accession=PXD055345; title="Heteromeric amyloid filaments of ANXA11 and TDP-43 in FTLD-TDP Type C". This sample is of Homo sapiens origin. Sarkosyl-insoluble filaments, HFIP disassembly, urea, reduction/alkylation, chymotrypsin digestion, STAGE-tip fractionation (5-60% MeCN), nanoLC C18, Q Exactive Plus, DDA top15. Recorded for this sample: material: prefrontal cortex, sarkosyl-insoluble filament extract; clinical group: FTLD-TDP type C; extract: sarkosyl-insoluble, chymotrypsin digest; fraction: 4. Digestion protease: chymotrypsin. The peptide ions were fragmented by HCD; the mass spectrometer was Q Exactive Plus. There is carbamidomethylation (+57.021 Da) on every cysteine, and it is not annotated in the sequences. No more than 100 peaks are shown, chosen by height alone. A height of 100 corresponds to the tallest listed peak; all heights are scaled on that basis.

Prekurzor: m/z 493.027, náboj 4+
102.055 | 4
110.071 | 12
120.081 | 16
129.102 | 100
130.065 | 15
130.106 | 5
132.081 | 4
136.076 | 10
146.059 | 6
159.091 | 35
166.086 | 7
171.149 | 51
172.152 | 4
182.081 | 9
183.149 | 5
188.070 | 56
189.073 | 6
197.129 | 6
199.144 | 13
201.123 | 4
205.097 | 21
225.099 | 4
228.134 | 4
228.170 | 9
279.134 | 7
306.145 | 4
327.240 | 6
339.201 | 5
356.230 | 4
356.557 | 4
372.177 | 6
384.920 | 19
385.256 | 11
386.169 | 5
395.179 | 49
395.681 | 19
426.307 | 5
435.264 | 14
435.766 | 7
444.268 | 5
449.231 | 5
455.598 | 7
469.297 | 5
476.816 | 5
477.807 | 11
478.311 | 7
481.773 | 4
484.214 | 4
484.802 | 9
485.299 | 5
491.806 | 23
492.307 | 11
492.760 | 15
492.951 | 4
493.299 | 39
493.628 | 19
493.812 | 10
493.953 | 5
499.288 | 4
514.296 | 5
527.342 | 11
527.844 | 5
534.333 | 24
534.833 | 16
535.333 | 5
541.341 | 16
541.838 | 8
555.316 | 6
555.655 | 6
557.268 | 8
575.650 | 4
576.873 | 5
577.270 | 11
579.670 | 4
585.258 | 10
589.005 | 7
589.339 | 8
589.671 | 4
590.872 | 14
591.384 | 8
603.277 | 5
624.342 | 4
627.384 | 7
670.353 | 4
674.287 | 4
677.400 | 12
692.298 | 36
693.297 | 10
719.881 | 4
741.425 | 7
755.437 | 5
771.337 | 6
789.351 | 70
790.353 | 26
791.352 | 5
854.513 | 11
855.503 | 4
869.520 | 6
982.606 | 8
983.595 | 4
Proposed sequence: VVKVQKKAADLPDRDTW (confidence 0.99)
Explained intensity: 43%
From protein: Sodium- and chloride-dependent GABA transporter 1 (SLC6A1, P30531)
Residues: 31-47
Measured neutral mass: 1968.079 Da
Fragment assignments: 159.091 [immonium W] | 171.149 [a2] | 172.152 [a2 isotope] | 199.144 [b2] | 205.097 [y1] | 306.145 [y2] | 327.240 [b3] | 356.230 [internal-KVQ] | 356.557 [b10³⁺] | 385.256 [internal-QKK] | 386.169 [y6-H2O²⁺] | 395.179 [y6²⁺] | 395.681 [y6²⁺ isotope] | 426.307 [b4] | 476.816 [b9²⁺] | 484.214 [internal-PDRD] | 534.333 [b10²⁺] | 534.833 [b10²⁺ isotope] | 535.333 [b10²⁺ 2nd isotope] | 555.316 [b15³⁺] | 555.655 [b15³⁺ isotope] | 577.270 [y4] | 585.258 [internal-PDRDT] | 589.005 [b16³⁺] | 589.339 [b16³⁺ isotope] | 589.671 [b16³⁺ 2nd isotope] | 590.872 [b11²⁺] | 674.287 [y5-H2O] | 692.298 [y5] | 693.297 [y5 isotope] | 771.337 [y6-H2O] | 789.351 [y6] | 790.353 [y6 isotope] | 791.352 [y6 2nd isotope]